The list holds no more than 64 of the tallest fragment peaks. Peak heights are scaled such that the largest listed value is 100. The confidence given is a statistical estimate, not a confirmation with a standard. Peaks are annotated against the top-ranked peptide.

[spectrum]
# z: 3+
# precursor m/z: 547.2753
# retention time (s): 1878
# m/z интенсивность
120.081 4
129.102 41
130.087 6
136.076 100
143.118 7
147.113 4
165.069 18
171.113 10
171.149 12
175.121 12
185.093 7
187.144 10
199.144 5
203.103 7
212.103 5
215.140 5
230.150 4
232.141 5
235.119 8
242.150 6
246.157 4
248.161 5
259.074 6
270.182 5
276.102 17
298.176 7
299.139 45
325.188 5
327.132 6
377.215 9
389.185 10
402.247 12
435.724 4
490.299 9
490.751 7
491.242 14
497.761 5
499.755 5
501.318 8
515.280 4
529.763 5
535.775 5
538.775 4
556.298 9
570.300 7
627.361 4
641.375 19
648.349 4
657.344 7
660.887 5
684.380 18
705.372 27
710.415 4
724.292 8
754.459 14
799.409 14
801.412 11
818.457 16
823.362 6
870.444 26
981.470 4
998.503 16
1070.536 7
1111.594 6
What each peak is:
136.08  immonium Y
299.14  a2
870.44  y8
684.38  y6
998.50  y9
491.24  y9-NH3++
799.41  y7
175.12  y1
187.14  internal TL-CO
490.30  y4
556.30  y10++
377.22  y3
203.10  internal TT
185.09  internal TT-H2O
490.75  y9-H2O++
657.34  y12++
242.15  internal LQ
327.13  b2
1111.59  y10
215.14  internal TL
499.76  y9++
981.47  y9-NH3
435.72  y8++
627.36  y5
Sequence: YYTTLQADGHLTTR - 0.99
Backbone bonds with an ion: 10 of 13
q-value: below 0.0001
Protein: Type I-E CRISPR-associated protein Cse2/CasB (FRAAL0454, Q0RTG9)
Organism: Frankia alni
Residues the ladder does not order: none

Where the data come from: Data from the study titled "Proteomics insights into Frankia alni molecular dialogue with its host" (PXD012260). Origin (species): Frankia alni ACN14a. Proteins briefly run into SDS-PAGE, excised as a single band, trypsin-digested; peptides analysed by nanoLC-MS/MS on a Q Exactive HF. Sample details: strain: ACN14a. Digestion enzyme: trypsin.